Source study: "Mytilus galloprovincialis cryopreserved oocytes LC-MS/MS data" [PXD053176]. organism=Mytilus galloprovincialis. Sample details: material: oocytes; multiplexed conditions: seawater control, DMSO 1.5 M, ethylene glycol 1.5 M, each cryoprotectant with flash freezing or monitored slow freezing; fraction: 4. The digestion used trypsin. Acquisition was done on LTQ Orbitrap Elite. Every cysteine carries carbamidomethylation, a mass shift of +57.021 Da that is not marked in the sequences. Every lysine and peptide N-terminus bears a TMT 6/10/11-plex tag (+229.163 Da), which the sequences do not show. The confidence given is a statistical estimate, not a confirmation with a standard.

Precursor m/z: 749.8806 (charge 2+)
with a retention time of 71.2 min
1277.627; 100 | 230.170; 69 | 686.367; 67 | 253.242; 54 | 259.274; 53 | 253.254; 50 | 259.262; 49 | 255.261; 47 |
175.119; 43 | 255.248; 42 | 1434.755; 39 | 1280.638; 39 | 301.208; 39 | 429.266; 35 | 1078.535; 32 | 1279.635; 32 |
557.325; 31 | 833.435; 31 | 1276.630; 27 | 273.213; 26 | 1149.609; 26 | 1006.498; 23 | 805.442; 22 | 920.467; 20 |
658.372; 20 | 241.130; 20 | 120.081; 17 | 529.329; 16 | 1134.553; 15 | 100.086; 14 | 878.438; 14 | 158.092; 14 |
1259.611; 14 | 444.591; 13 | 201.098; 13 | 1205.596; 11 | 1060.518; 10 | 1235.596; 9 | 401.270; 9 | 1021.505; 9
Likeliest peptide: AQQEFSTGVM(+15.99)R
Reliability: 0.99
Could also be: none found
Modifications: oxidation on M10; Monoisotopic mass: 1497.7449 Da; Share of listed intensity explained: 46%; Bonds covered: 9 of 10; Protein: Secretory carrier-associated membrane protein (MGAL_10B060579, A0A8B6C9U9); Residues: 317-327; Organism: Mytilus galloprovincialis
Annotated peaks:
175.119,y1
301.208,b1
429.266,b2
557.325,b3
686.367,b4
833.435,b5
920.467,b6
1021.505,b7
1078.535,b8
158.092,y1-NH3
878.438,y8-CH4SO
1006.498,y9-CH4SO
1134.553,y10-CH4SO
1060.518,b8-H2O
273.213,a1
401.270,a2
529.329,a3
658.372,a4
805.442,a5
120.081,F immonium
230.170,tag ion